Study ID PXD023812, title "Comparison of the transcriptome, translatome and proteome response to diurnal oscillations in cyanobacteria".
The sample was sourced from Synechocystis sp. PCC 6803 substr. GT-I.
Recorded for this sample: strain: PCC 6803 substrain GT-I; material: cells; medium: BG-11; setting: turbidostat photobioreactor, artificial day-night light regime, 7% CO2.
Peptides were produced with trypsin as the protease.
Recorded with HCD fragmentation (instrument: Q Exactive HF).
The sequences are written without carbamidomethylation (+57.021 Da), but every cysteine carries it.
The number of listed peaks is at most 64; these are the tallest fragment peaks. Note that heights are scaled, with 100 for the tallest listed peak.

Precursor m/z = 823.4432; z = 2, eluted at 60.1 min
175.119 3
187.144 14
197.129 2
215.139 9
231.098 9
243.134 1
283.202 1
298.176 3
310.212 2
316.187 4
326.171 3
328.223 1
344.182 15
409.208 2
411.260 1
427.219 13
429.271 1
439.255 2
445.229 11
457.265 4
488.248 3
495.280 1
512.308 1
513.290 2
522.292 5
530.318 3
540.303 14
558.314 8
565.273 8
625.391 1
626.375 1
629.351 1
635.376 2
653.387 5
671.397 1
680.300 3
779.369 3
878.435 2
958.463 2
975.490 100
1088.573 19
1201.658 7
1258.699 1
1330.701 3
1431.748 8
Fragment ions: {"y1 +R": 175.119, "y4 +NFE": 565.273, "y5 +D": 680.300, "y6 +V": 779.369, "y7 +V": 878.435, "y8 +P": 975.490, "y8(2+)": 488.248, "y9 +L": 1088.573, "y10 +L": 1201.658, "y11 +E": 1330.701, "y12 +T": 1431.748, "b2 +TI": 215.139, "b3 +T": 316.187, "b4 +E": 445.229, "b5 +L": 558.314, "b6 +L": 671.397, "y8-NH3": 958.463, "b2-H2O": 197.129, "b3-H2O": 298.176, "b4-H2O": 427.219, "b5-H2O": 540.303, "b6-H2O": 653.387, "a2": 187.144, "a5": 530.318, "int. TE": 231.098, "int. EL": 243.134, "int. LPV": 310.212, "int. ITE-H2O": 326.171, "int. ITE": 344.182, "int. ITEL": 457.265}
Assignment: TITELLPVVDNFER 99%
Mods: none
Monoisotopic mass: 1644.8723 Da
Intensity explained: 92%
Backbone bonds with an ion: 10 of 13
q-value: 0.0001
Protein match: Protein GrpE (grpE, Q59978)
Residues: 129-142
Species: Synechocystis sp.
Order taken from the database: T1-I2, N11-E13